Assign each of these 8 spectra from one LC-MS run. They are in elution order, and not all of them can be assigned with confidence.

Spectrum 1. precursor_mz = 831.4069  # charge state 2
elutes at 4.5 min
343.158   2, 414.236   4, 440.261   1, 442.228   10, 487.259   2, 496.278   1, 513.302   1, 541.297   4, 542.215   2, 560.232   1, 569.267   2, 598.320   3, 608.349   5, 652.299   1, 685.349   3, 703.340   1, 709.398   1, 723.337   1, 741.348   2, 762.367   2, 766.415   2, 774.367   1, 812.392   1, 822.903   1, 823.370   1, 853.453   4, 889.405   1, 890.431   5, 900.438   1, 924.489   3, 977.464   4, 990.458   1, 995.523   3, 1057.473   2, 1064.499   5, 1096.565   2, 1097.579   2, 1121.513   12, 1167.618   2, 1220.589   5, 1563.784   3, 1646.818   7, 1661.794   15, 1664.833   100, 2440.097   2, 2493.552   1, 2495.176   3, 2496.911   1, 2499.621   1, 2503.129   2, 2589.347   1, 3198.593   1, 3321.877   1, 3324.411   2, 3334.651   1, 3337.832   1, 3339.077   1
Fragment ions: 762.367: y_7 | 890.431: y_9 +GA | 977.464: y_10 +S | 1064.499: y_11 +S | 1121.513: y_12 +G | 1220.589: y_13 +V | 343.158: b_3 +[Carbamidomethyl]-IGD | 442.228: b_4 +V | 541.297: b_5 +V | 598.320: b_6 +G | 685.349: b_7 +S | 900.438: b_10 +SGA | 414.236: a_4 | 513.302: a_5 | 822.903: precursor-NH3(2+) | 1661.794: precursor
Potential peptides:
* [Carbamidomethyl]-IGDVVGSSGANQQTSGK (doubtful)

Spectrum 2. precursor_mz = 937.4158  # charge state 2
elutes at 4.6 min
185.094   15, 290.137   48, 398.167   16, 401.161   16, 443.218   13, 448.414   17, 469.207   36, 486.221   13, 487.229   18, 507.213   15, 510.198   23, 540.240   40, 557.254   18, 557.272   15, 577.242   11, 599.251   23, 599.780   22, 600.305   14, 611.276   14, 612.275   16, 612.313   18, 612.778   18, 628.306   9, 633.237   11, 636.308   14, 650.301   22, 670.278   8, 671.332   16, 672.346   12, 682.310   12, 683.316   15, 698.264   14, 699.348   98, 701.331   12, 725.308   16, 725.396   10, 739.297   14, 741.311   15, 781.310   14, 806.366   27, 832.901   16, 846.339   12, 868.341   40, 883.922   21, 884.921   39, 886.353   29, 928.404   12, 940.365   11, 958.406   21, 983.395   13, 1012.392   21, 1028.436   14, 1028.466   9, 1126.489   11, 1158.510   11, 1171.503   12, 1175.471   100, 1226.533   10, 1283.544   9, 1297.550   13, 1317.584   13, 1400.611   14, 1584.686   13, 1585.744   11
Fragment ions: none
Potential peptides: unassigned

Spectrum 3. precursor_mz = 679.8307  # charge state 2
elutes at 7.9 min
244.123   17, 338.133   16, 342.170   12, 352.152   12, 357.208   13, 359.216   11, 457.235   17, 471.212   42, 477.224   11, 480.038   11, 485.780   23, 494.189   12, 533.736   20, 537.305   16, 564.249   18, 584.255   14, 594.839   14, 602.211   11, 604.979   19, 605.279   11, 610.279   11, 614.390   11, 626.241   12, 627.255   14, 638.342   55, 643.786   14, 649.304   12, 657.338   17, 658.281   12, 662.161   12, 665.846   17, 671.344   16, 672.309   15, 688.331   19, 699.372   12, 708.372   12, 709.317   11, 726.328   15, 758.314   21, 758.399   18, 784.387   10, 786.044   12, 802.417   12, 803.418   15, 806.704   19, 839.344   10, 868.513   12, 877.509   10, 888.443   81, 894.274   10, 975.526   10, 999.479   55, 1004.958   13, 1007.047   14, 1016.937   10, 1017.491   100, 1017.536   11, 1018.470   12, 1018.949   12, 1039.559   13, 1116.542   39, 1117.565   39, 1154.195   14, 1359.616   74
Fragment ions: 537.305: y_4 | 638.342: y_5 +T | 888.443: y_7 +SY | 1017.491: y_8 +E | 1116.542: y_9 +V | 342.170: b_3 +[Carbamidomethyl]-NAV | 471.212: b_4 +E | 357.208: y_3-NH3 | 784.387: y_6-NH3 | 999.479: y_8-H2O
Potential peptides:
* [Carbamidomethyl]-NAVESYTYNIK (leaning)

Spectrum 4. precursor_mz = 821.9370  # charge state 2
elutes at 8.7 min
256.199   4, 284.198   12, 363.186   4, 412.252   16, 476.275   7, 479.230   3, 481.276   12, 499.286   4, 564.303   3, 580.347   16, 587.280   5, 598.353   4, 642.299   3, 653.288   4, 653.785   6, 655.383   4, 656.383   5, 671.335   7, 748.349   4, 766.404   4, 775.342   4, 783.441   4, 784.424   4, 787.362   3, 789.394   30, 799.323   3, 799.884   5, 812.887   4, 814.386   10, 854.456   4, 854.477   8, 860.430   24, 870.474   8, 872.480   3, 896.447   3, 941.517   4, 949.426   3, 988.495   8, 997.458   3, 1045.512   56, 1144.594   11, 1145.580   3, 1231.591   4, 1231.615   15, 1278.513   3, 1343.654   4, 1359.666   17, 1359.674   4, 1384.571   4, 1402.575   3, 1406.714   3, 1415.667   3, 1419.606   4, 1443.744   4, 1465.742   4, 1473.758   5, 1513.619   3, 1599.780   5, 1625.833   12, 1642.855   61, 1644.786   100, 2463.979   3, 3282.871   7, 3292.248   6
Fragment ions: 363.186: y_3 +SEK | 476.275: y_4 +I | 789.394: y_7 +PES | 860.430: y_8 +A | 988.495: y_9 +Q | 1045.512: y_10 +G | 1144.594: y_11 +V | 1231.615: y_12 +S | 1359.674: y_13 +Q | 284.198: b_2 +[Carbamidomethyl]-LL | 412.252: b_3 +Q | 499.286: b_4 +S | 598.353: b_5 +V | 655.383: b_6 +G | 783.441: b_7 +Q | 854.477: b_8 +A | 671.335: y_13-H2O(2+) | 481.276: b_4-H2O | 580.347: b_5-H2O | 766.404: b_7-NH3 | 256.199: a_2 | 1642.855: precursor
Potential peptides:
* [Carbamidomethyl]-LLQSVGQAPESISEK (leaning)

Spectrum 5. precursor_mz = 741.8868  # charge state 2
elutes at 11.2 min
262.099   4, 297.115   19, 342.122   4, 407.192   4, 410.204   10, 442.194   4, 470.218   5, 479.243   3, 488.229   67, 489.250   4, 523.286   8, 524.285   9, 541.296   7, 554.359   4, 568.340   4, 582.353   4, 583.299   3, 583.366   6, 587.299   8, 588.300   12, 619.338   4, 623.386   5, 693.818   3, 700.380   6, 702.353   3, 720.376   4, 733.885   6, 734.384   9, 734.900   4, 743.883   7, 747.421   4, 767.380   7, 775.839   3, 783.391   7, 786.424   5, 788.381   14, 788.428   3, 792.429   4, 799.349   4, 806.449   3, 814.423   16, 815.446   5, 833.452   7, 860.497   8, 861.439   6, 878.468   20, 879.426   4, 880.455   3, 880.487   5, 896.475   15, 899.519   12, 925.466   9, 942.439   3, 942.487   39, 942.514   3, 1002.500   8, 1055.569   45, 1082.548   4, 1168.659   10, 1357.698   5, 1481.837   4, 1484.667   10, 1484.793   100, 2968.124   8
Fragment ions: 488.229: y_4 | 587.299: y_5 +V | 700.380: y_6 +L | 814.423: y_7 +N | 942.487: y_8 +Q | 1055.569: y_9 +I | 1168.659: y_10 +L | 541.296: b_4 | 783.391: b_6 +QN | 896.475: b_7 +L | 470.218: y_4-H2O | 925.466: y_8-NH3 | 297.115: b_2-H2O | 410.204: b_3-H2O | 523.286: b_4-H2O | 878.468: b_7-H2O
Potential peptides:
* [Carbamidomethyl]-EQLIQNLVPEDK (doubtful)
* E[Carbamidomethyl]QLIQNLVPEDK (doubtful)
The peaks do not settle the modification site.

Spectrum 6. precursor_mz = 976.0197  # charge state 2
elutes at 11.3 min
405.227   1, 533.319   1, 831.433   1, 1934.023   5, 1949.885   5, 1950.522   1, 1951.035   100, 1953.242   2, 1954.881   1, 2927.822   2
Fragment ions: 831.433: y_8 | 405.227: b_4 | 533.319: b_5 +K | 1951.035: precursor
Potential peptides:
* PGHLKPFETLLSQNQGGK (tentative)

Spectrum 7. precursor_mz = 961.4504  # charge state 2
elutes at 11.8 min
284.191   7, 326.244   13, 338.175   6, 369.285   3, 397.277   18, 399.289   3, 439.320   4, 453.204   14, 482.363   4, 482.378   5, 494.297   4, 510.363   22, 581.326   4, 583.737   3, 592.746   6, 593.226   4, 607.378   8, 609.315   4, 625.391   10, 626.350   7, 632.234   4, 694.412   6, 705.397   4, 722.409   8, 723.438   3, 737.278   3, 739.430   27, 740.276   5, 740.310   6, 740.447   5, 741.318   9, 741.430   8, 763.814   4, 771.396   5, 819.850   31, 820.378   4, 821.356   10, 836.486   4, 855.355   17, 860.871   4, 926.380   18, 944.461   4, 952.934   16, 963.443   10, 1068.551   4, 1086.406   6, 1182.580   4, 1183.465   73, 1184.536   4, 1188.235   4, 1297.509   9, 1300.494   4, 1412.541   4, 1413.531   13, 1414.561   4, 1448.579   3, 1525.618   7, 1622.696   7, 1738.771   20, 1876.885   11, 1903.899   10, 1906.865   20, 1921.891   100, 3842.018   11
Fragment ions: 453.204: y_3 +DYR | 740.310: y_5 +E[Carbamidomethyl]T | 855.355: y_6 +D | 926.380: y_7 +A | 1086.406: y_8 +C[Carbamidomethyl] | 1183.465: y_9 +P | 1297.509: y_10 +N | 1412.541: y_11 +D | 1525.618: y_12 +L | 819.850: y_13(2+) +L | 397.277: b_4 | 510.363: b_5 +L | 625.391: b_6 +D | 739.430: b_7 +N | 836.486: b_8 +P | 1182.580: b_11 +C[Carbamidomethyl]AD | 860.871: y_14-NH3(2+) | 607.378: b_6-H2O | 722.409: b_7-NH3 | 369.285: a_4 | 952.934: precursor-NH3(2+) | 1921.891: precursor | 326.244: internal LVL
Potential peptides:
* ALVLLDNPC[Carbamidomethyl]ADE[Carbamidomethyl]TDYR (leaning)
* ALVLLDNPC[Carbamidomethyl]ADETD[Carbamidomethyl]YR (doubtful)
The peaks do not settle the modification site.

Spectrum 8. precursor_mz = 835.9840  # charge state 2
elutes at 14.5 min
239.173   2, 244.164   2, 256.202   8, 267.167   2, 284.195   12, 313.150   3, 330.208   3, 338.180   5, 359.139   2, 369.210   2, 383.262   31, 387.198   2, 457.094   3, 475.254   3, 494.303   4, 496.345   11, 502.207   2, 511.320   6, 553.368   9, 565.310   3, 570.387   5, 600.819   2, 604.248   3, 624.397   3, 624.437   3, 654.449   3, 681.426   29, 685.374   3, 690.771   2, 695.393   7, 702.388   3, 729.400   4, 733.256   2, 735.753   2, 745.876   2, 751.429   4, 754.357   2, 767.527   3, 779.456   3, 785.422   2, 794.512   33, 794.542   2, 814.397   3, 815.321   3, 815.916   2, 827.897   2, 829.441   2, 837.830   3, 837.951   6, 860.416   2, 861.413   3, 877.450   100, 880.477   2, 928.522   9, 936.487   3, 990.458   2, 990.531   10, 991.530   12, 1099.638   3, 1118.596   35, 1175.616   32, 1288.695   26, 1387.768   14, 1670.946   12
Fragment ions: 338.180: y_2 +YR | 565.310: y_4 +NI | 877.450: y_7 +PNT | 990.531: y_8 +I | 1118.596: y_9 +Q | 1175.616: y_10 +G | 1288.695: y_11 +L | 1387.768: y_12 +V | 284.195: b_2 +[Carbamidomethyl]-IL | 383.262: b_3 +V | 496.345: b_4 +L | 553.368: b_5 +G | 681.426: b_6 +Q | 794.512: b_7 +I | 860.416: y_7-NH3 | 685.374: y_12-H2O(2+) | 256.202: a_2 | 1670.946: precursor | 313.150: internal PNT
Potential peptides:
* [Carbamidomethyl]-ILVLGQIPNTNIYR (leaning)

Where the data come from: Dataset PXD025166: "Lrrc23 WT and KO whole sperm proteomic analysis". Species: Mus musculus. The study asks how loss of LRRC23, a protein needed to stabilise the sperm axoneme, changes the sperm proteome. Whole sperm from Lrrc23 wild-type and knockout mice were compared by label-free proteomics, one run per genotype. Recorded for this sample: material: sperm; genotype: wild type; extract: urea lysate, trypsin digest. Digestion enzyme: trypsin. The instrument used was timsTOF Pro.